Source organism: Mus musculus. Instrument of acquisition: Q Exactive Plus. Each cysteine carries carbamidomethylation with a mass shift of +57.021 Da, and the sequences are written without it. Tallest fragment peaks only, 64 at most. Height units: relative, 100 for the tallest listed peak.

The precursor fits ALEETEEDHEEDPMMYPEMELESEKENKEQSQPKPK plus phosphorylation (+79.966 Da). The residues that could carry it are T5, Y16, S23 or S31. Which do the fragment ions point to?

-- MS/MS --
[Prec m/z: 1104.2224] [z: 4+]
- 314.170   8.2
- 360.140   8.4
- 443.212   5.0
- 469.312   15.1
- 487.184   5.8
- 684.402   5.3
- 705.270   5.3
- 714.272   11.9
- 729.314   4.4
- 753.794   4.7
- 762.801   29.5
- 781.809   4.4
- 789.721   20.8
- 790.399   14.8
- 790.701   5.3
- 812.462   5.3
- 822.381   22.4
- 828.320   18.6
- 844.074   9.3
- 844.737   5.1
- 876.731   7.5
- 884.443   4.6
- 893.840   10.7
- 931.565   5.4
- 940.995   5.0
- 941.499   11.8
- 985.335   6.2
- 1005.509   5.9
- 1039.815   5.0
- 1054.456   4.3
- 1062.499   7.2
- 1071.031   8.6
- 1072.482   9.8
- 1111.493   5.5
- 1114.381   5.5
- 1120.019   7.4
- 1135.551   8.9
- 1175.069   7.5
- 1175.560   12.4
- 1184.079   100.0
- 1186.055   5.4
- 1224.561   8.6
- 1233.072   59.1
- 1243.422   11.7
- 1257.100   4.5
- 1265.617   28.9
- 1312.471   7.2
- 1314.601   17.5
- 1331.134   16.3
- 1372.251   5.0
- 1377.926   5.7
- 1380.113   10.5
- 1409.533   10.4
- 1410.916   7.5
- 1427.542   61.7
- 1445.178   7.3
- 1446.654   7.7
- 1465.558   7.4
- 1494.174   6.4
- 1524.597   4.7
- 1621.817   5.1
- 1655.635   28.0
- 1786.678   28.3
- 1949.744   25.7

A fit to y20+++ at 822.381, y20++ at 1233.072 and b16 at 1949.744 is obtained with S23 and not with Y16. ion(s): y6 at 684.402, y7 at 812.462 and y8 at 941.499 | fits: S23 | does not fit: S31. Compatible with b13++ at 762.801, y20++ at 1233.072 and b12 at 1427.542: S23. Not compatible: T5. Answer: S23 (ALEETEEDHEEDPMMYPEMELES(ph)EKENKEQSQPKPK).

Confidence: 98%
Ion assignments: b3 314.17; internal EET 360.14; b4 443.21; y4 469.31; internal PEME 487.18; y6 684.40; b12-H2O++ 705.27; b12++ 714.27; internal PEMELE 729.31; b13-H2O++ 753.79; b13++ 762.80; y7 812.46; y20+++ 822.38; b14++ 828.32; y21+++ 876.73; y15-H3PO4++ 884.44; b15++ 893.84; y16-H3PO4++ 941.00; y8 941.50; y17-H3PO4++ 1005.51; y18-H3PO4++ 1071.03; y18-NH3++ 1111.49; y18++ 1120.02; y19-H3PO4++ 1135.55; y20-H3PO4++ 1184.08; y20-NH3++ 1224.56; y20++ 1233.07; y21-H3PO4++ 1265.62; y21++ 1314.60; y22-H3PO4++ 1331.13; y22++ 1380.11; b12-H2O 1409.53; b12 1427.54; y24-H3PO4++ 1445.18; y24++ 1494.17; b13 1524.60; b14 1655.64; b15 1786.68; b16 1949.74